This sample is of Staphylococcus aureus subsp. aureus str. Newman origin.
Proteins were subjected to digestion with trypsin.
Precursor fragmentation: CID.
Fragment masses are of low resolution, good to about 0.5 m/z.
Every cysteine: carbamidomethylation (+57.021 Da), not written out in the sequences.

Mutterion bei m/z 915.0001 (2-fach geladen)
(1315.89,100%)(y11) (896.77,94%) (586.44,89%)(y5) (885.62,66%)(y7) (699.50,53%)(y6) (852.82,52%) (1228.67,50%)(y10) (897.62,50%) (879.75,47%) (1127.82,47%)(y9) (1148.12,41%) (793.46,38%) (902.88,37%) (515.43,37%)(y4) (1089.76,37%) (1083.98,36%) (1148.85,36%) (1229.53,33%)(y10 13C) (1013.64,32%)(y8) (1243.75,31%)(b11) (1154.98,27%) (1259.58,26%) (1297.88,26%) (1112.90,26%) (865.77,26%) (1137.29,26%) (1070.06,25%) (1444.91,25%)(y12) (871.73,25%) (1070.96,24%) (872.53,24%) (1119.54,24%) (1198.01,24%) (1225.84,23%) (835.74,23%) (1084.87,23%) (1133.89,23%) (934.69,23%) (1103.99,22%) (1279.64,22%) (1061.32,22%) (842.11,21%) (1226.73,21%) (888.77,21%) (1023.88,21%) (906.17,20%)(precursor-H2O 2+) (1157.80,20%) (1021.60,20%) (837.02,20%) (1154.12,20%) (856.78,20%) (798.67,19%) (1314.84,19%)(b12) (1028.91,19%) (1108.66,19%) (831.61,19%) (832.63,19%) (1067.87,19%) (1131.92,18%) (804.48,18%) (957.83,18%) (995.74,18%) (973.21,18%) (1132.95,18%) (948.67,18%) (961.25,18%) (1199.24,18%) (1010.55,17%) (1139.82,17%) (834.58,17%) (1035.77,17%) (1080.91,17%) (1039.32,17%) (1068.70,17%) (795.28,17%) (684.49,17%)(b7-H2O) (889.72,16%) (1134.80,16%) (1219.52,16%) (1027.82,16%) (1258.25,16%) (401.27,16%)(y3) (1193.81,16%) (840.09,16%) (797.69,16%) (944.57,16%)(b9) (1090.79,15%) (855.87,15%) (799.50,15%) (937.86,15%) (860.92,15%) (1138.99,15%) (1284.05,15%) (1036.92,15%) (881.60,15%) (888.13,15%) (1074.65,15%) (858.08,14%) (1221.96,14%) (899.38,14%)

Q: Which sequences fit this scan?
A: IGTLESTNQWIANLIR
P(correct): 99%

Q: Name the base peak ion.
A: The ion observed at m/z 1315.89 is y11. It represents the last 11 residues (STNQWIANLIR), charge 1+.